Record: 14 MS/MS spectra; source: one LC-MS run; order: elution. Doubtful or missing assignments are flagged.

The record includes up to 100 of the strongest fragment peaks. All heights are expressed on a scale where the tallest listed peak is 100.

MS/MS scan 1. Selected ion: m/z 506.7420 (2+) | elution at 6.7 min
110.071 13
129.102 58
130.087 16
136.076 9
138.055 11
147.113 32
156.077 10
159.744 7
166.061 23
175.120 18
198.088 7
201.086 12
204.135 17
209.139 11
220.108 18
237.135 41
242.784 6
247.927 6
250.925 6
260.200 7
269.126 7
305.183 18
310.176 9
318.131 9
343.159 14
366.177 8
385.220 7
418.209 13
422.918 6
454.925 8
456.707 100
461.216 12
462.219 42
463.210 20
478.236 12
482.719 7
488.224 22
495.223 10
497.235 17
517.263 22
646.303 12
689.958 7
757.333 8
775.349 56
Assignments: 147.113 y1, 305.183 y3, 517.263 y5, 646.303 y6, 775.349 y7, 456.707 y8++, 237.135 b2, 366.177 b3, 495.223 b4, 129.102 y1-H2O, 130.087 y1-NH3, 757.333 y7-H2O, 209.139 a2, 497.235 parent-H2O++, 110.071 imm H
Candidate peptides: {"VHEEPDSAK selected as M+1": "firm, 99%"}

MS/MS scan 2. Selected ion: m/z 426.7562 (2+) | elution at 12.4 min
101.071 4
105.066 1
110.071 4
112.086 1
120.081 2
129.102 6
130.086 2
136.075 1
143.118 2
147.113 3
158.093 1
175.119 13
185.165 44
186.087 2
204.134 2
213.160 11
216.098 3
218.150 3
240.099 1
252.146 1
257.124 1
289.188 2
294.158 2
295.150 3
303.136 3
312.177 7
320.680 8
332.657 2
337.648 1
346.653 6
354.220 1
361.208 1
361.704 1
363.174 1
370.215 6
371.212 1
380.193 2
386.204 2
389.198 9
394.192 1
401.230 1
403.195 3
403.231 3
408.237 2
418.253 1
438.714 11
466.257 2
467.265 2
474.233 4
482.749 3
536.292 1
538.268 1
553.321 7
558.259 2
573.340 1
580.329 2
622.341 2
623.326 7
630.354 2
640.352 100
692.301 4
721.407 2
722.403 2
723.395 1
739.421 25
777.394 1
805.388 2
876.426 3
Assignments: 175.119 y1, 312.177 y2, 553.321 y4, 640.352 y5, 320.680 y5++, 739.421 y6, 370.215 y6++, 213.160 b2, 158.093 y1-NH3, 295.150 y2-NH3, 408.237 y3-NH3, 536.292 y4-NH3, 622.341 y5-H2O, 623.326 y5-NH3, 721.407 y6-H2O, 361.208 y6-H2O++, 361.704 y6-NH3++, 185.165 a2, 216.098 internal-SQ, 101.071 imm Q, 110.071 imm H, 112.086 imm R-NH3
Candidate peptides: {"IVSQLHR": "firm, 99%"}

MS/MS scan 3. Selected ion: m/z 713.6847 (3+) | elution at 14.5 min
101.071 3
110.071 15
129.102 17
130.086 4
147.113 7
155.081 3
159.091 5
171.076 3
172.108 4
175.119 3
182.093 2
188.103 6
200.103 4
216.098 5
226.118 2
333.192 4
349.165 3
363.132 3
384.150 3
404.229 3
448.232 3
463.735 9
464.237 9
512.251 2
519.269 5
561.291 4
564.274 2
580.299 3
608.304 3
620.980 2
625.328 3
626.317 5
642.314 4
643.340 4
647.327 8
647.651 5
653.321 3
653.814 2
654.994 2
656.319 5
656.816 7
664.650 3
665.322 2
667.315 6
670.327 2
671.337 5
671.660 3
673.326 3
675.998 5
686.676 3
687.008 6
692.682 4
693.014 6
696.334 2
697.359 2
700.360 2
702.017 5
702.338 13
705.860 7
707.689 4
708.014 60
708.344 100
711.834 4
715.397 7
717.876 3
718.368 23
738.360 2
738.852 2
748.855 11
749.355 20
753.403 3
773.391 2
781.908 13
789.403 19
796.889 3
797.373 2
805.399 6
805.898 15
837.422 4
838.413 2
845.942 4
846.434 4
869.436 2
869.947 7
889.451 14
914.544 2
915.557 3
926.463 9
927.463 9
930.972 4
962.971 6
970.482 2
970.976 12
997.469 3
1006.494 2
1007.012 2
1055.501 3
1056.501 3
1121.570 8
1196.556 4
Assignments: 175.119 y1, 349.165 y2, 448.232 y3, 519.269 y4, 647.327 y5, 718.368 y6, 789.403 y7, 926.463 y8, 463.735 y8++, 1055.501 y9, 656.319 y13++, 748.855 y15++, 805.399 y16++, 869.436 y17++, 970.482 y19++, 200.103 b2, 643.340 b6, 700.360 b7, 711.834 y14-NH3++, 796.889 y16-NH3++, 997.469 y20-NH3++, 182.093 b2-H2O, 384.150 b4-H2O, 512.251 b5-H2O, 625.328 b6-H2O, 626.317 b6-NH3, 1196.556 b13-NH3, 667.315 b14-NH3++, 702.338 b15-H2O++, 101.071 a1, 172.108 a2, 707.689 parent-H2O+++, 708.014 parent-NH3+++, 110.071 imm H, 464.237 y8++ 13C, 656.816 y13++ 13C, 708.344 parent-NH3+++ 13C, 749.355 y15++ 13C, 927.463 y8 13C, 1056.501 y9 13C
Candidate peptides: {"QASDKLGQGGAAEHAAQAVC[Propionamide]R": "good, 90%"}

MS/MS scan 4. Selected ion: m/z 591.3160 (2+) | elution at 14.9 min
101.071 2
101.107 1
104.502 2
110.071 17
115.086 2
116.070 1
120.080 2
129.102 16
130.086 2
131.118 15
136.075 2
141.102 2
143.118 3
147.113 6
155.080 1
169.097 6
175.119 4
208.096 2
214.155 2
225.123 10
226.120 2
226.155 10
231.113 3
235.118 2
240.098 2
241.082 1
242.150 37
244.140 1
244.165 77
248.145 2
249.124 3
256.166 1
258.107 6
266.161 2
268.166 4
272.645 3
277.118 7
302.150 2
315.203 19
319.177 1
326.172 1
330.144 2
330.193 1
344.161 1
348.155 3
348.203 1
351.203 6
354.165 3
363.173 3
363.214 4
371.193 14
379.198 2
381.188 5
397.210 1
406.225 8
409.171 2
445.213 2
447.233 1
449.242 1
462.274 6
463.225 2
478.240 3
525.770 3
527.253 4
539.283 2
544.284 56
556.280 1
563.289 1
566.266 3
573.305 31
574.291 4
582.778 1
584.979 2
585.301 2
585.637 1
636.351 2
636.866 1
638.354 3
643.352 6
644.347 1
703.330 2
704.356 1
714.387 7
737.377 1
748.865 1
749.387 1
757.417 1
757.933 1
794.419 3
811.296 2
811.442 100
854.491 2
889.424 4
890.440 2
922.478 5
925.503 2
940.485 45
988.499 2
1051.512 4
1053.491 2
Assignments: 175.119 y1, 447.233 y4, 544.284 y5, 272.645 y5++, 643.352 y6, 714.387 y7, 811.442 y8, 406.225 y8++, 940.485 y9, 242.150 b2, 371.193 b3, 539.283 b5, 638.354 b6, 302.150 y3-NH3, 527.253 y5-NH3, 794.419 y8-NH3, 922.478 y9-H2O, 1051.512 y10-NH3, 525.770 y10-H2O++, 225.123 b2-NH3, 354.165 b3-NH3, 214.155 a2, 141.102 internal-PA-CO, 169.097 internal-PA, 226.120 internal-PQ, 240.098 internal-QE-H2O, 258.107 internal-QE, 268.166 internal-PAV, 397.210 internal-EPAV, 101.071 imm Q
Candidate peptides: {"LQEPAVPQSGR": "firm, 99%"}

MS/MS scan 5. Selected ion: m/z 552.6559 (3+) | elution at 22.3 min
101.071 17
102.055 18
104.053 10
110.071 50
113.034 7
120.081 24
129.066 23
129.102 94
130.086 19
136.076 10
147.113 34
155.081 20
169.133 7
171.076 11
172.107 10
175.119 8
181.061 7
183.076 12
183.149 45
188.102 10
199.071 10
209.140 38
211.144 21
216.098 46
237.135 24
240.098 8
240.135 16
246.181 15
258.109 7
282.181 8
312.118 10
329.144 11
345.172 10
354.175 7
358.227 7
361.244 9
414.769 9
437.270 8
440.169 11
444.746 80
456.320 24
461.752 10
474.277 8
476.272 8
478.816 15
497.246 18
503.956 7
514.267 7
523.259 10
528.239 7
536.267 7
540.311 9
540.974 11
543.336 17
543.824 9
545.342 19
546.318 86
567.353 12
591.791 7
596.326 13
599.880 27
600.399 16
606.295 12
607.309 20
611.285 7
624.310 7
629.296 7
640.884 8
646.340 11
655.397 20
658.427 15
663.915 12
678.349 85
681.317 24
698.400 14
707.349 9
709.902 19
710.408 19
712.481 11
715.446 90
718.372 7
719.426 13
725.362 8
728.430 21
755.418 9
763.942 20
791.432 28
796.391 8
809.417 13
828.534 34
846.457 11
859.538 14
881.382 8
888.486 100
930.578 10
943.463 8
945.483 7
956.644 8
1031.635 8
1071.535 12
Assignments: 147.113 y1, 545.342 y4, 658.427 y5, 715.446 y6, 358.227 y6++, 828.534 y7, 414.769 y7++, 478.816 y8++, 543.336 y9++, 599.880 y10++, 663.915 y11++, 728.430 y12++, 763.942 y13++, 329.144 b3, 129.102 y1-H2O, 130.086 y1-NH3, 655.397 y11-NH3++, 719.426 y12-H2O++, 183.076 b2-NH3, 312.118 b3-NH3, 440.169 b4-NH3, 681.317 b6-H2O, 809.417 b7-H2O, 461.752 b8-H2O++, 101.071 a1, 172.107 a2, 546.318 parent-H2O+++, 102.055 imm E
Candidate peptides: {"QAEQLEKIGIERLK selected as M+1": "firm, 99%"}

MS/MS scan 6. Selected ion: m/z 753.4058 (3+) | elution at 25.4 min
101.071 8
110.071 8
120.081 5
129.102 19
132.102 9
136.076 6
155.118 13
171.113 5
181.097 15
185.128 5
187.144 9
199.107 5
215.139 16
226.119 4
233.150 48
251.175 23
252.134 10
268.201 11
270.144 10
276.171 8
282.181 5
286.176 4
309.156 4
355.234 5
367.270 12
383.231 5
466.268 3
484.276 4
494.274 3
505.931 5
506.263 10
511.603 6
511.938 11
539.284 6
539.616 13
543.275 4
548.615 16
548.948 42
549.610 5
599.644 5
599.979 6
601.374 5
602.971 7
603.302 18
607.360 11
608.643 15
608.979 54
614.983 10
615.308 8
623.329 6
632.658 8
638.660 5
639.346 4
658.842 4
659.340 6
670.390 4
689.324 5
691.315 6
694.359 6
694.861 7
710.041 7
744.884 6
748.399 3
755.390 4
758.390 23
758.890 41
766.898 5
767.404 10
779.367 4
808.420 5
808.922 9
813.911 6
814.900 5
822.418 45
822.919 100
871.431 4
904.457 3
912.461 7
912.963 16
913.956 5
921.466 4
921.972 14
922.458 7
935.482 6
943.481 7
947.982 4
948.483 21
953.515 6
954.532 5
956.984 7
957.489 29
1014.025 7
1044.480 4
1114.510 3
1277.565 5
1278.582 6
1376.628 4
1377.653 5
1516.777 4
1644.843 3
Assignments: 132.102 y1, 233.150 y2, 268.201 b2, 367.270 b3, 601.374 b5, 953.515 b9, 658.842 b12++, 694.359 b13++, 758.390 b14++, 822.418 b15++, 921.466 b17++, 956.984 b18++, 215.139 y2-H2O, 251.175 b2-NH3, 813.911 b15-NH3++, 912.461 b17-H2O++, 912.963 b17-NH3++, 947.982 b18-H2O++, 252.134 internal-PTA-H2O, 270.144 internal-PTA, 286.176 internal-TAI, 383.231 internal-PTAI, 484.276 internal-PTAIT, 691.315 internal-PHEAQQ, 101.071 imm Q, 110.071 imm H, 136.076 imm Y, 659.340 b12++ 13C, 694.861 b13++ 13C, 758.890 b14++ 13C
Candidate peptides: {"[Delta:H(2)C(2)]-LKVYAGASHPHEAQQPTAITL": "good, 85%", "anything else": "speculative, 15%"}

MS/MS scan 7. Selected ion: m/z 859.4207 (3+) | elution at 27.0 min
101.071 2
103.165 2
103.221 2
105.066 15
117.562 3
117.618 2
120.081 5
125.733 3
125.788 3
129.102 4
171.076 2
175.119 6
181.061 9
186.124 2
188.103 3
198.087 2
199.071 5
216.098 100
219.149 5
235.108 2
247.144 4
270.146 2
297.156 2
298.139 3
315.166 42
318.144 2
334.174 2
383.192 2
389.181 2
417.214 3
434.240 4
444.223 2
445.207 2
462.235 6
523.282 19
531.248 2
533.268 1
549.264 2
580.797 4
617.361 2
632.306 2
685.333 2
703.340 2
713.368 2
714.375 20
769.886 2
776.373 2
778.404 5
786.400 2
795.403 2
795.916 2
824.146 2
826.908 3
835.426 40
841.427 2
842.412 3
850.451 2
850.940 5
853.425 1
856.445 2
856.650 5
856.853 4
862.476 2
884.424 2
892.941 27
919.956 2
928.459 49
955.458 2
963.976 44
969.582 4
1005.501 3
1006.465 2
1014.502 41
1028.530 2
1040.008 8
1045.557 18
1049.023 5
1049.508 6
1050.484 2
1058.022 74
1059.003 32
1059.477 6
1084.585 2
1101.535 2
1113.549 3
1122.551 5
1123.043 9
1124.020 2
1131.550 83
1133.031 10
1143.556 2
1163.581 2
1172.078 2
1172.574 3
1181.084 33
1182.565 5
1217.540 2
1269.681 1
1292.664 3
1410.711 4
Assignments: 175.119 y1, 776.373 y6, 1045.557 y8, 523.282 y8++, 580.797 y9++, 714.375 y12++, 778.404 y13++, 835.426 y14++, 892.941 y15++, 928.459 y16++, 963.976 y17++, 1014.502 y18++, 1058.022 y19++, 1131.550 y20++, 1181.084 y21++, 216.098 b2, 315.166 b3, 462.235 b4, 549.264 b5, 1028.530 y8-NH3, 1143.556 y9-NH3, 1410.711 y12-NH3, 769.886 y13-NH3++, 826.908 y14-NH3++, 884.424 y15-NH3++, 955.458 y17-NH3++, 1005.501 y18-H2O++, 1049.508 y19-NH3++, 1122.551 y20-H2O++, 1123.043 y20-NH3++, 1172.078 y21-H2O++, 1172.574 y21-NH3++, 198.087 b2-H2O, 199.071 b2-NH3, 297.156 b3-H2O, 298.139 b3-NH3, 444.223 b4-H2O, 445.207 b4-NH3, 632.306 b6-H2O, 703.340 b7-H2O, 188.103 a2, 434.240 a4, 853.425 parent-H2O+++, 219.149 internal-VF-CO, 235.108 internal-FS, 247.144 internal-VF, 334.174 internal-VFS, 383.192 internal-PAVD, 101.071 imm Q, 120.081 imm F
Candidate peptides: {"SQVFSTAADNQPAVDIRIC[Propionamide]QGER": "fair, 65%", "anything else": "speculative, 35%"}

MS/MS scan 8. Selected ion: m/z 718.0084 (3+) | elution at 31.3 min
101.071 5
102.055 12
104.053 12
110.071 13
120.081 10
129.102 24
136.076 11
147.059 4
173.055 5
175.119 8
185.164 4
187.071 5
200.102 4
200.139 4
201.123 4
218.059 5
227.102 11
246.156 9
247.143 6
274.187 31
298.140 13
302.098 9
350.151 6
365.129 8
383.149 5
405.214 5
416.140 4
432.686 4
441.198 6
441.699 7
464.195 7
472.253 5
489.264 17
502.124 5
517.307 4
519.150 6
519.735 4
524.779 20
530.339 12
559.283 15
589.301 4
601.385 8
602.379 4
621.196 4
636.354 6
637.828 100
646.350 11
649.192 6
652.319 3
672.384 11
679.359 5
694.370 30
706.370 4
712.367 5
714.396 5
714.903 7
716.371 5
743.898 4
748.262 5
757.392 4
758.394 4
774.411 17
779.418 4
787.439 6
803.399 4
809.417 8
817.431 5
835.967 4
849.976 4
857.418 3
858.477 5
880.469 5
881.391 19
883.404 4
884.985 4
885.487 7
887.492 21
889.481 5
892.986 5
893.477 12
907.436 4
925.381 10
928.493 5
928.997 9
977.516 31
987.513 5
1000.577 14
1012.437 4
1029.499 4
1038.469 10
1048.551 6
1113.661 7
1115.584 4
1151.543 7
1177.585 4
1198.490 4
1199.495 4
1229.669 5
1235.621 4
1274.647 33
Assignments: 175.119 y1, 246.156 y2, 472.253 y4, 559.283 y5, 809.417 y7, 405.214 y7++, 880.469 y8, 977.516 y9, 489.264 y9++, 1048.551 y10, 524.779 y10++, 1177.585 y11, 589.301 y11++, 1274.647 y12, 637.828 y12++, 694.370 y13++, 743.898 y14++, 817.431 y15++, 173.055 b2, 302.098 b3, 416.140 b4, 519.150 b5, 502.124 b5-NH3, 649.192 b6-NH3, 748.262 b7-NH3, 187.071 internal-GE, 201.123 internal-LS, 218.059 internal-NC, 227.102 internal-PE, 247.143 internal-FV, 298.140 internal-PEA, 350.151 internal-CFV, 365.129 internal-NCF, 464.195 internal-NCFV, 102.055 imm E, 110.071 imm H, 120.081 imm F
Candidate peptides: {"DGENCFVIPEAPAHLSPEAR": "firm, 99%"}

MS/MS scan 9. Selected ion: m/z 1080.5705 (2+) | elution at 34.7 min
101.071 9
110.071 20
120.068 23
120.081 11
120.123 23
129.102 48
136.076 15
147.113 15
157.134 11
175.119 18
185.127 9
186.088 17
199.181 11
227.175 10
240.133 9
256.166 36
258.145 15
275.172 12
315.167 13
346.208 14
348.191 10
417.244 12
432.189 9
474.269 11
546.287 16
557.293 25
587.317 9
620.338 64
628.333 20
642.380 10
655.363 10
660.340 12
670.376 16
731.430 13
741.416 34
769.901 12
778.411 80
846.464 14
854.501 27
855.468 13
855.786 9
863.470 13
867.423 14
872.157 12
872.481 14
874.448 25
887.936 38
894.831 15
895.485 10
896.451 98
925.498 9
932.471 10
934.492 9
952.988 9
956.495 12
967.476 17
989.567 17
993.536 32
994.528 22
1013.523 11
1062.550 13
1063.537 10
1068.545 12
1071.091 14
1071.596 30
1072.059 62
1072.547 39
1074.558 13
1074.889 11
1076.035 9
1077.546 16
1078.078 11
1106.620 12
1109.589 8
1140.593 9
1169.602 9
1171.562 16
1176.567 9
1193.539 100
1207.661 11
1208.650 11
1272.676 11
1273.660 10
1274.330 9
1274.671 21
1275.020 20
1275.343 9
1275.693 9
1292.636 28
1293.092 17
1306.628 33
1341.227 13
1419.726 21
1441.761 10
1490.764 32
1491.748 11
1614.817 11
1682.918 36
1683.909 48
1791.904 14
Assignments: 147.113 y1, 275.172 y2, 346.208 y3, 417.244 y4, 546.287 y5, 1193.539 y11, 1306.628 y12, 1419.726 y13, 1490.764 y14, 874.448 y17++, 967.476 y19++, 227.175 b2, 557.293 b6, 670.376 b7, 741.416 b8, 854.501 b9, 1272.676 b13, 1614.817 b16, 129.102 y1-H2O, 258.145 y2-NH3, 199.181 a2, 642.380 a7, 1072.059 parent-NH3++, 101.071 imm Q
Candidate peptides: {"ILADSGIAIIPADNLDEAAQK with a sodium ion in place of a proton (+21.982 Da) (unlocalised)": "good, 90%"}

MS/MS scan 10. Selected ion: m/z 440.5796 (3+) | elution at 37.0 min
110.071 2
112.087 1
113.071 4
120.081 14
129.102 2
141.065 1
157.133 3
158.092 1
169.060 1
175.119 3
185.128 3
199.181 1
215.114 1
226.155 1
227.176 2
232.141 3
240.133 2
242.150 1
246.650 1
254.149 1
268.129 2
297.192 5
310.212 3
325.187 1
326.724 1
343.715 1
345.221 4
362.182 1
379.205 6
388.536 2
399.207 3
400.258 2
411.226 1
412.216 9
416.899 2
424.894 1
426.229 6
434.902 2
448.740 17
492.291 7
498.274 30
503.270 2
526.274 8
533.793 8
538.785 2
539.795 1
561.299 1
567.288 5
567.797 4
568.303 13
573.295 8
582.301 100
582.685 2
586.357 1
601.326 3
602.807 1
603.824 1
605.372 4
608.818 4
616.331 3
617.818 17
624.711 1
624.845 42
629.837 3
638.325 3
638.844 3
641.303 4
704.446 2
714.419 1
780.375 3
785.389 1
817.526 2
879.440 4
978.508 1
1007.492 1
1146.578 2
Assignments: 175.119 y1, 232.141 y2, 379.205 y3, 526.274 y4, 641.303 y5, 399.207 y6++, 448.740 y7++, 498.274 y8++, 533.793 y9++, 568.303 y10++, 624.845 y11++, 416.899 y11+++, 185.128 b2, 254.149 b3, 325.187 b4, 158.092 y1-NH3, 215.114 y2-NH3, 362.182 y3-NH3, 780.375 y6-NH3, 879.440 y7-NH3, 978.508 y8-NH3, 616.331 y11-NH3++, 157.133 a2, 226.155 a3, 297.192 a4, 434.902 parent-NH3+++, 113.071 internal-S[Dehydrated]A-CO, 141.065 internal-S[Dehydrated]A, 240.133 internal-S[Dehydrated]AV, 112.087 imm R-NH3, 120.081 imm F
Candidate peptides: {"ALS[Dehydrated]AVVRDFFGR": "good, 90%"}

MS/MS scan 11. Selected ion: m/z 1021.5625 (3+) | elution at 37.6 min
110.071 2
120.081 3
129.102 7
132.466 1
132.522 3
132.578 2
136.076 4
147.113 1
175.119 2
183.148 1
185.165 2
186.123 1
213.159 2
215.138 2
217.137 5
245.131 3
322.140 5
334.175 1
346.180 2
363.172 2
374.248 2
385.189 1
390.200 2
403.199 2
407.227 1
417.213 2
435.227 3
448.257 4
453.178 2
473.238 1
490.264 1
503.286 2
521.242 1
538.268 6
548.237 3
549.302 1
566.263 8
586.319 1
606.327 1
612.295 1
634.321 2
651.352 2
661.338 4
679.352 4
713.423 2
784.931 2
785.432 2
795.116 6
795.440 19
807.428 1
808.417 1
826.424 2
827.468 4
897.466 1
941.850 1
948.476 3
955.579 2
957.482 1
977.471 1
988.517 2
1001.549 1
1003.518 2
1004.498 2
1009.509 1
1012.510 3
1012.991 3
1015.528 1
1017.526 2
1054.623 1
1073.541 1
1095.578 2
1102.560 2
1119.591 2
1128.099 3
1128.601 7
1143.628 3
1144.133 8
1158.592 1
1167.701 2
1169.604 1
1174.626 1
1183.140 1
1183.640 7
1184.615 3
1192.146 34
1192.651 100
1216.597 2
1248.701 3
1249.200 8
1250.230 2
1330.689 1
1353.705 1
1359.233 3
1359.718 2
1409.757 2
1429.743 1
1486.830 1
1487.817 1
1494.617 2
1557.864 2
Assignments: 147.113 y1, 374.248 y3, 503.286 y4, 713.423 y6, 827.468 y7, 955.579 y8, 1054.623 y9, 1167.701 y10, 1486.830 y13, 1557.864 y14, 1143.628 y22++, 1192.146 y23++, 1248.701 y24++, 245.131 b2, 346.180 b3, 403.199 b4, 566.263 b5, 679.352 b6, 129.102 y1-H2O, 1183.140 y23-H2O++, 1183.640 y23-NH3++, 385.189 b4-H2O, 661.338 b6-H2O, 217.137 a2, 538.268 a5, 651.352 a6, 1015.528 parent-NH3+++, 322.140 internal-TGY, 334.175 internal-GYL, 120.081 imm F, 136.076 imm Y, 1144.133 y22++ 13C, 1192.651 y23++ 13C, 1249.200 y24++ 13C
Candidate peptides: {"MLTGYLPPTSGTATIAGFDIVKNPLEARK selected as M+1": "good, 90%"}

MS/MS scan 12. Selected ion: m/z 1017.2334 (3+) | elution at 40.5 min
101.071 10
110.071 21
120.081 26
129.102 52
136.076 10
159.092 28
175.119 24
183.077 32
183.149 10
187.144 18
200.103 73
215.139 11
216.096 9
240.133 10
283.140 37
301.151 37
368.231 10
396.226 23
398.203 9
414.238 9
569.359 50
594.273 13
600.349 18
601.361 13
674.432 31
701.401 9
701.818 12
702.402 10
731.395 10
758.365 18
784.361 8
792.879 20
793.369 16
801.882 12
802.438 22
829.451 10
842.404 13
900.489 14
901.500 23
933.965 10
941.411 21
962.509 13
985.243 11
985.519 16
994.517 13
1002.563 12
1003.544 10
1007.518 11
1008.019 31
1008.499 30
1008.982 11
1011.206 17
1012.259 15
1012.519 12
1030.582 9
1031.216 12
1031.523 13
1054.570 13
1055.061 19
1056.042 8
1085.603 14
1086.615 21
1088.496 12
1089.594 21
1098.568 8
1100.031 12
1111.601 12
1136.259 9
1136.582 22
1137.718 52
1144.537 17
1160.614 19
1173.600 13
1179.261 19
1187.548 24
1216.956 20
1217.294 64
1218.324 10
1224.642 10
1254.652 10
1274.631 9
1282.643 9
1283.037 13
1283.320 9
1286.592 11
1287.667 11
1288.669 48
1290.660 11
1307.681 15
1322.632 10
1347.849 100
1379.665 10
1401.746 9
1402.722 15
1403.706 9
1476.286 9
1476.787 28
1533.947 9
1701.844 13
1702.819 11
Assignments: 175.119 y1, 1137.718 y10, 569.359 y10++, 1347.849 y12, 674.432 y12++, 1533.947 y14, 941.411 b9, 1088.496 b10, 1187.548 b11, 594.273 b11++, 701.818 b13++, 758.365 b14++, 801.882 b15++, 1701.844 b16, 792.879 b15-H2O++, 793.369 b15-NH3++, 842.404 b16-H2O++, 1173.600 b22-H2O++, 1287.667 b24-NH3++, 1011.206 parent-NH3+++, 101.071 imm Q, 120.081 imm F
Candidate peptides: {"GREPASNNDFVSQLSVPIPNKILNLAVR selected as M+1": "good, 90%"}

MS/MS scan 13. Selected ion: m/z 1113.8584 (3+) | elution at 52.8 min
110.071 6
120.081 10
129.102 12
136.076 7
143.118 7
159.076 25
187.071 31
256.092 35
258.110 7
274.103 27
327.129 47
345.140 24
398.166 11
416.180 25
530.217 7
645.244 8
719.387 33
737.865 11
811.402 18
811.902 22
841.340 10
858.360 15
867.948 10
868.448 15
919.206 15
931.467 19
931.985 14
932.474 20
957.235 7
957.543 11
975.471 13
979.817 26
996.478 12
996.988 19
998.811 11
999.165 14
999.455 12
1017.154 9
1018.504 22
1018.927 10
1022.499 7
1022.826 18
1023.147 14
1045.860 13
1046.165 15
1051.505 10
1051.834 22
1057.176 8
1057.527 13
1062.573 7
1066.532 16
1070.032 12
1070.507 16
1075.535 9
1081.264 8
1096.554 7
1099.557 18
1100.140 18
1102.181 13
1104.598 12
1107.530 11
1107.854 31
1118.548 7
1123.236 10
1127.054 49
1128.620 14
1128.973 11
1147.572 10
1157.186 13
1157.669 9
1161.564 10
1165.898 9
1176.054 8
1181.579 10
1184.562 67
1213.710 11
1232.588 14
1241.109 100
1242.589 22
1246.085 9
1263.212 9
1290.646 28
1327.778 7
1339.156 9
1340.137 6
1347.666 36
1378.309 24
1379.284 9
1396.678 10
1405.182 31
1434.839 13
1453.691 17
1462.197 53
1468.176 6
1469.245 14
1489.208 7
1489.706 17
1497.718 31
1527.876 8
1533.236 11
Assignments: 719.387 y6, 931.467 y8, 1018.504 y9, 1181.579 y10, 737.865 y12++, 811.402 y13++, 867.948 y14++, 931.985 y15++, 996.478 y16++, 1070.032 y17++, 1127.054 y18++, 1184.562 y19++, 1241.109 y20++, 1290.646 y21++, 1347.666 y22++, 1405.182 y23++, 1462.197 y24++, 1497.718 y25++, 1533.236 y26++, 1022.499 y26+++, 1051.505 y27+++, 187.071 b2, 274.103 b3, 345.140 b4, 416.180 b5, 530.217 b6, 645.244 b7, 858.360 b9, 1118.548 y18-NH3++, 1176.054 y19-NH3++, 1232.588 y20-NH3++, 1339.156 y22-NH3++, 1396.678 y23-NH3++, 1453.691 y24-NH3++, 1489.208 y25-NH3++, 256.092 b3-H2O, 327.129 b4-H2O, 398.166 b5-H2O, 841.340 b9-NH3, 1070.507 b19-H2O++, 159.076 a2, 1107.530 parent-H2O+++, 1107.854 parent-NH3+++, 258.110 internal-EQ, 110.071 imm H, 120.081 imm F, 136.076 imm Y, 811.902 y13++ 13C, 868.448 y14++ 13C, 932.474 y8 13C, 996.988 y16++ 13C, 1022.826 y26+++ 13C, 1051.834 y27+++ 13C, 1489.706 y25-NH3++ 13C
Candidate peptides: {"DASAANDNVIDNFEQIFRHYSPDTNCRIL selected as M+1": "firm, 99%"}

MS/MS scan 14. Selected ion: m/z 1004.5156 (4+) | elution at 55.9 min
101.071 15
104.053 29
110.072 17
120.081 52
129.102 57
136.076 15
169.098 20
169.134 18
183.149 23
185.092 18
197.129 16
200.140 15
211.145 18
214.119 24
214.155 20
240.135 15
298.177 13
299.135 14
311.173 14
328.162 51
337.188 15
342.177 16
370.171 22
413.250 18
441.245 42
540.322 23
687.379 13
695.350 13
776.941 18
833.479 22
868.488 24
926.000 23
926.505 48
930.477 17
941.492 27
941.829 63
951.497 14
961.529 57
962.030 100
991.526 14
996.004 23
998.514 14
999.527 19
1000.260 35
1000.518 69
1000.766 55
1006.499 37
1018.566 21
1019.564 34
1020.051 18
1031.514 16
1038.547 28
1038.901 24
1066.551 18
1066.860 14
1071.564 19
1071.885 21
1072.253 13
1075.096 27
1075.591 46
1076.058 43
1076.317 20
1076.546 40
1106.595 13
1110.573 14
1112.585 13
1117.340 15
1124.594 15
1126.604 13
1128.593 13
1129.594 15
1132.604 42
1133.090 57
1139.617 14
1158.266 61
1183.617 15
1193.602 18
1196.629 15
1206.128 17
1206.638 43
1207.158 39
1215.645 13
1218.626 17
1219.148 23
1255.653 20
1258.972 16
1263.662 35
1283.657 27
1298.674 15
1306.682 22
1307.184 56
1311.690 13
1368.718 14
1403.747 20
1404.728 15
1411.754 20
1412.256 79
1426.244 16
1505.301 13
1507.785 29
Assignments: 1196.629 y11, 868.488 y16++, 926.000 y17++, 961.529 y18++, 1075.096 y20++, 1132.604 y21++, 1206.128 y22++, 1306.682 y24++, 1411.754 y26++, 941.492 y26+++, 214.119 b2, 328.162 b3, 441.245 b4, 540.322 b5, 687.379 b6, 1006.499 b9, 991.526 y9-NH3, 413.250 a4, 298.177 internal-PLS, 342.177 internal-NNI, 104.053 imm M, 110.072 imm H, 120.081 imm F, 926.505 y17++ 13C, 941.829 y26+++ 13C, 962.030 y18++ 13C, 1075.591 y20++ 13C, 1206.638 y22++ 13C, 1307.184 y24++ 13C, 1412.256 y26++ 13C
Candidate peptides: {"VNNIVFMGMGEPLSNFDNLADALEIITSHRGLEIGAR selected as M+1": "fair, 75%", "VNNIVFMGMGEPLSNFDN[Deamidated]LADALEIITSHRGLEIGAR": "speculative, 5%", "VNNIVFMGMGEPLSN[Deamidated]FDNLADALEIITSHRGLEIGAR": "speculative, 5%"}
Deamidation and a 13C precursor both add about 1 Da.

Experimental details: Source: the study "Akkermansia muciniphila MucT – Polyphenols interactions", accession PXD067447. Organism of origin: Akkermansia muciniphila ATCC BAA-835. Sample details: strain: MucT (ATCC BAA-835); material: cells; medium: basal medium; treatment: vehicle control; time: 21 h. The protease here was trypsin. Mass spectrometer: Orbitrap Exploris 480. Fragmentation method: HCD.